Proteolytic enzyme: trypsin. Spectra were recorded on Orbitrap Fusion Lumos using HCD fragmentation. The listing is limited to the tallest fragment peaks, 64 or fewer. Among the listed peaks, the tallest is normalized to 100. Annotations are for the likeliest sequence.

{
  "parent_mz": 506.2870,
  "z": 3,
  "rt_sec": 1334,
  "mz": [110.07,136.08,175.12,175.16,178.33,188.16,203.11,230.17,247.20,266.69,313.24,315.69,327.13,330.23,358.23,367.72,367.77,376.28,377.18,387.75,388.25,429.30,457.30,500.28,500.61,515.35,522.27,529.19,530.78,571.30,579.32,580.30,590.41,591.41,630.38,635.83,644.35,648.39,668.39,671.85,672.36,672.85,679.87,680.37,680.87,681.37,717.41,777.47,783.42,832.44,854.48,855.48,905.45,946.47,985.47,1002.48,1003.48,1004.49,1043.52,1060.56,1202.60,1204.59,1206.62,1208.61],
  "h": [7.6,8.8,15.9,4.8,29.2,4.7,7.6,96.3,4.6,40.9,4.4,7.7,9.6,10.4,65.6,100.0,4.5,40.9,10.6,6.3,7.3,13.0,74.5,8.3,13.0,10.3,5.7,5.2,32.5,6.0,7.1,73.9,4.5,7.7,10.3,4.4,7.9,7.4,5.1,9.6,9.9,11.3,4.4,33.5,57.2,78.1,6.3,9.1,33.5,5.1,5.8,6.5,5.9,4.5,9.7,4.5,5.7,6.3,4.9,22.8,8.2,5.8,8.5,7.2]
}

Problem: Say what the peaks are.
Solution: {"y1": 376.28, "y2^2": 266.69, "y4^2": 367.72, "y7": 1060.56, "y7^2": 530.78, "b1": 358.23, "b2": 457.30, "b4": 668.39, "b5": 783.42, "b7": 985.47, "y2-NH3": 515.35, "y3-NH3": 630.38, "y3-NH3^2": 315.69, "y4-NH3": 717.41, "y5-NH3": 832.44, "y6-NH3": 946.47, "y7-NH3": 1043.52, "y7-NH3^2": 522.27, "a1": 330.23, "a2": 429.30, "precursor-H2O^3": 500.28, "precursor-NH3^3": 500.61, "int(PND)": 327.13, "int(PNDSD)": 529.19, "tag ion": 230.17}

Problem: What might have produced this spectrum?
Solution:
1) (tmt)-QVPNDSDRK(tmt), almost certain, 99%

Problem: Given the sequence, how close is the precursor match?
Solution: Compared with the calculated m/z (506.2876), the error amounts to -1.3 ppm.

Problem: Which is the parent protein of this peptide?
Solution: LYR motif-containing protein 2 (LYRM2, Q9NU23), residues 35 to 43.

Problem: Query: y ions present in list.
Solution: y1, y2, y4 and y7.

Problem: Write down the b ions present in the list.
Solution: b1, b2, b4, b5 and b7.